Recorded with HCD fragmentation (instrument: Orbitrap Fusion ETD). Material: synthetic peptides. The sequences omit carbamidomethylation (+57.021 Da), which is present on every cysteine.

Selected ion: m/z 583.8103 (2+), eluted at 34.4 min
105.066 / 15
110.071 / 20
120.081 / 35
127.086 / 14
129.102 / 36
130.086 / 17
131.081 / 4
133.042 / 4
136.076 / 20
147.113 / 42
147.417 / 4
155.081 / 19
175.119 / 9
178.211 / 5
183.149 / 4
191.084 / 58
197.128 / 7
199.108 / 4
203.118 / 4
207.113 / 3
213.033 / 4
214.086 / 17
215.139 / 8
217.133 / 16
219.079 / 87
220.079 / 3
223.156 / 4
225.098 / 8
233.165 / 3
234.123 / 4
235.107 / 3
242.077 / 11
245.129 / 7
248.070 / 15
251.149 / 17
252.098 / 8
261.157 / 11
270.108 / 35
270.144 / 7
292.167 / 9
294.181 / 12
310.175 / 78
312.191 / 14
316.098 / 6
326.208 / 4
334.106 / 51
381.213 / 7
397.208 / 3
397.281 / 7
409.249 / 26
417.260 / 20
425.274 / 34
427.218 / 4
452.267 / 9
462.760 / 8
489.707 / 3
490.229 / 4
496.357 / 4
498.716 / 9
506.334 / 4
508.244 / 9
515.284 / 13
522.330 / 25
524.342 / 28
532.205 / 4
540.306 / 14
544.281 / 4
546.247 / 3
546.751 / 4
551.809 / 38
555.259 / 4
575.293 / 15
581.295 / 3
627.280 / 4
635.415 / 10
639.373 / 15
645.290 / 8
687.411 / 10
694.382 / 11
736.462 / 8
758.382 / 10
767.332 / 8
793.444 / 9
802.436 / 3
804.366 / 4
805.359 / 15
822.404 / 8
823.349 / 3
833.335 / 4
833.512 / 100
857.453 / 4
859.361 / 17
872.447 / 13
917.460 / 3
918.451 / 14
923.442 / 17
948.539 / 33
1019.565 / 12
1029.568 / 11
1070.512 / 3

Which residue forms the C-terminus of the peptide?
K (lysine).

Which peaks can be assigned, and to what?
  147.113 y1 +K
  310.175 y2 +Y
  409.249 y3 +V
  522.330 y4 +L
  635.415 y5 +I
  736.462 y6 +T
  833.512 y7 +P
  417.260 y7(2+)
  948.539 y8 +D
  1019.565 y9 +A
  219.079 b2 +M[+15.9949]A
  334.106 b3 +D
  532.205 b5 +PT
  645.290 b6 +I
  758.382 b7 +L
  857.453 b8 +V
  129.102 y1-H2O
  130.086 y1-NH3
  292.167 y2-H2O
  155.081 b2-CH4SO
  270.108 b3-CH4SO
  316.098 b3-H2O
  581.295 b6-CH4SO
  627.280 b6-H2O
  694.382 b7-CH4SO
  793.444 b8-CH4SO
  191.084 a2
  551.809 precursor-CH4SO(2+)
  575.293 precursor-NH3(2+)
  197.128 internal-TI-H2O
  199.108 internal-PT
  215.139 internal-TI
  294.181 internal-PTI-H2O
  312.191 internal-PTI
  425.274 internal-PTIL
  427.218 internal-DPTI
  524.342 internal-PTILV
  687.411 internal-PTILVY
  136.076 Y immonium
  220.079 b2 13C

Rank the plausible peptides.
M[+15.9949]ADPTILVYK - 99%